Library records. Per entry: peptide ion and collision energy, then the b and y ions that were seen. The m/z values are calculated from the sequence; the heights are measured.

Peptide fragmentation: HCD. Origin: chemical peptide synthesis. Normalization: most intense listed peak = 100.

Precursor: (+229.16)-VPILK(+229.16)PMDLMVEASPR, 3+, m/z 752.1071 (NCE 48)
175.12	23	y1
272.17	27	y2
329.24	100	b1
359.20	8	y3
426.29	10	b2
430.24	44	y4
505.36	14	b5++
539.38	15	b3
559.28	8	y5
652.46	7	b4
658.35	7	y6
676.92	20	b8++
733.46	5	b9++
789.39	7	y7
798.98	3	b10++
801.93	1	y12++
858.47	1	y13++
902.48	40	y8
1017.50	6	y9
1148.54	3	y10
1245.60	24	y11

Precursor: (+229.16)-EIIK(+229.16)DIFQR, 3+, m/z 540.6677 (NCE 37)
175.12	18	y1
303.18	2	y2
359.21	9	b1
450.25	3	y3
471.82	5	b4++
472.30	8	b2
518.31	3	y6++
529.34	100	b5++
563.33	36	y4
574.85	6	y7++
585.38	8	b3
585.88	32	b6++
631.40	13	y8++
659.41	22	b7++
678.36	4	y5
723.44	18	b8++

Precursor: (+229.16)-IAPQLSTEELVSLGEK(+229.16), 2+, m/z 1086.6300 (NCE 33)
343.25	74	b1
376.28	32	y1
414.29	100	b2
505.32	8	y2
562.34	45	y3
639.40	22	b4
675.42	21	y4
752.49	18	b5
762.46	53	y5
839.52	8	b6
861.52	21	y6
974.61	12	y7
1069.61	8	b8
1103.65	11	y8
1198.65	13	b9
1232.69	7	y9
1311.74	8	b10
1333.74	9	y10
1410.80	10	b11
1420.77	14	y11
1497.84	3	b12
1533.86	3	y12
1758.97	15	y14
1830.01	4	y15

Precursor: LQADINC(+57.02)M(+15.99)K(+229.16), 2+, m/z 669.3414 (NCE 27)
242.15	88	b2
313.19	30	b3
376.28	42	y1
399.20	15	y4++
428.21	42	b4
523.31	31	y2
541.30	21	b5
548.77	29	y7++
612.80	23	y8++
683.34	42	y3
797.38	100	y4
910.47	26	y5
1025.50	25	y6
1096.53	54	y7

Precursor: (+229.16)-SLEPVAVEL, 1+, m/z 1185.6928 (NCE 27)
317.20	5	b1
430.29	13	b2
559.33	100	b3
627.37	19	y6
656.38	8	b4
755.45	42	b5
756.41	4	y7
826.49	59	b6
925.56	71	b7
1054.60	45	b8

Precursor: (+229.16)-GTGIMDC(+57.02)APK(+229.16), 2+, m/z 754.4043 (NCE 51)
287.19	42	b1
376.28	32	y1
388.24	44	b2
445.26	100	b3
473.33	49	y2
544.37	4	y3
558.34	42	b4
689.39	13	b5
704.40	3	y4
804.41	41	b6
964.44	2	b7

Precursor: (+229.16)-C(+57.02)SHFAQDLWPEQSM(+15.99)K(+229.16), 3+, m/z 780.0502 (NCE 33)
307.65	8	b3++
376.28	7	y1
381.18	9	b4++
390.20	1	b1
416.70	11	b5++
477.23	2	b2
480.73	11	b6++
482.75	17	y6++
523.31	3	y2
538.25	100	b7++
575.79	2	y7++
594.79	14	b8++
610.34	7	y3
614.29	11	b3
687.83	2	b9++
736.35	2	b10++
738.40	4	y4
761.36	5	b4
832.40	4	b5
867.44	2	y5
960.46	1	b6
964.50	16	y6
1075.48	7	b7
1150.58	1	y7
1188.57	4	b8
1374.65	2	b9

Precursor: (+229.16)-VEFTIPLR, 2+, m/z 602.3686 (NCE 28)
175.12	100	y1
329.24	43	b1
385.26	24	y3
458.28	33	b2
498.34	7	y4
599.39	10	y5
605.35	12	b3
706.40	27	b4
746.46	26	y6
819.48	58	b5
875.50	29	y7
916.53	3	b6
1029.62	27	b7

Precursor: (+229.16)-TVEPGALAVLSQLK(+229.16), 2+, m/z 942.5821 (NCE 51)
331.22	100	b1
376.28	21	y1
430.29	37	b2
489.36	8	y2
559.33	47	b3
617.42	2	y3
656.38	4	b4
704.45	4	y4
713.40	20	b5
784.44	25	b6
817.53	2	y5
897.52	8	b7
968.56	5	b8

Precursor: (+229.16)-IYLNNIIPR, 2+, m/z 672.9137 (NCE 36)
175.12	14	y1
272.17	31	y2
343.25	54	b1
506.32	31	b2
612.38	7	y5
619.40	15	b3
726.43	12	y6
733.44	34	b4
839.51	21	y7
847.49	90	b5
960.57	43	b6
1002.57	100	y8
1073.66	22	b7

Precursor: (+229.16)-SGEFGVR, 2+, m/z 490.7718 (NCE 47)
175.12	87	y1
274.19	5	y2
304.16	4	y5++
317.20	14	b1
331.21	8	y3
374.22	20	b2
478.28	32	y4
503.27	100	b3
607.32	2	y5
650.33	28	b4
664.34	7	y6
707.36	40	b5

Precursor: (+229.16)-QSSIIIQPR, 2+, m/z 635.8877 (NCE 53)
175.12	37	y1
272.17	33	y2
358.23	38	b1
400.23	4	y3
445.26	37	b2
513.31	4	y4
532.29	100	b3
626.40	1	y5
645.38	35	b4
739.48	1	y6
758.46	8	b5

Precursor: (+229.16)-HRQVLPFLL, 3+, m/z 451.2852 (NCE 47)
132.10	53	y1
245.19	7	y2
262.17	68	b2++
326.20	100	b3++
367.23	25	b1
375.73	92	b4++
432.27	45	b5++
480.80	21	b6++
523.33	15	b2
554.33	2	b7++
651.39	15	b3
750.46	21	b4
863.54	13	b5